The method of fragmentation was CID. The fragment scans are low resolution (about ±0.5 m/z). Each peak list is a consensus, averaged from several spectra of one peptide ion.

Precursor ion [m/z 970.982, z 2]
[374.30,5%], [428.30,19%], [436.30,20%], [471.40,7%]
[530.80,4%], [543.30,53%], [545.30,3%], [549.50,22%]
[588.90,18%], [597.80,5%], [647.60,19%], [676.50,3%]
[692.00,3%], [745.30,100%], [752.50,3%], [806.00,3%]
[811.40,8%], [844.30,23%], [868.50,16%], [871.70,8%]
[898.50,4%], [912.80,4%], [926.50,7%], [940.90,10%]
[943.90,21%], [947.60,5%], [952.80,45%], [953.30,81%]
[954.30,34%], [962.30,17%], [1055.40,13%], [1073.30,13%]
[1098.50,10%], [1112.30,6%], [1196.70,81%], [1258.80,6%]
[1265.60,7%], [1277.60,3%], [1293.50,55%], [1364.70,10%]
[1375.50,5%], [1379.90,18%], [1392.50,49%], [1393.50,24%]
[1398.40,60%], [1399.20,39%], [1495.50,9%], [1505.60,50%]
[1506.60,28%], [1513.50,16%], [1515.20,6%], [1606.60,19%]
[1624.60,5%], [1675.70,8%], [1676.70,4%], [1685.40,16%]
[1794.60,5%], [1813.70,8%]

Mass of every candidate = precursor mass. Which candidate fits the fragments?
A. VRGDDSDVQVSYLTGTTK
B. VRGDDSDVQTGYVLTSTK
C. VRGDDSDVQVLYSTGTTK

Option B.

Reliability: very strong
Marked peaks:
  745.30 b7
  1196.70 y11
  1398.40 y13
  1293.50 b12
  543.30 b5
  1505.60 b14
  1392.50 b13
  1506.60 b14 iso1
  1393.50 b13 iso1
  844.30 b8
  549.50 y10++ or y5
  436.30 y4
  428.30 b4
  1606.60 b15
  647.60 y12-H2O++ or b12++
  1513.50 y14
  868.50 y8
  1073.30 b10
  1055.40 b10-H2O
  811.40 y7
  1675.70 b16-H2O
  1265.60 a12
  1112.30 b11-H2O
  1375.50 b13-NH3
  1794.60 b17
  806.00 y15-H2O++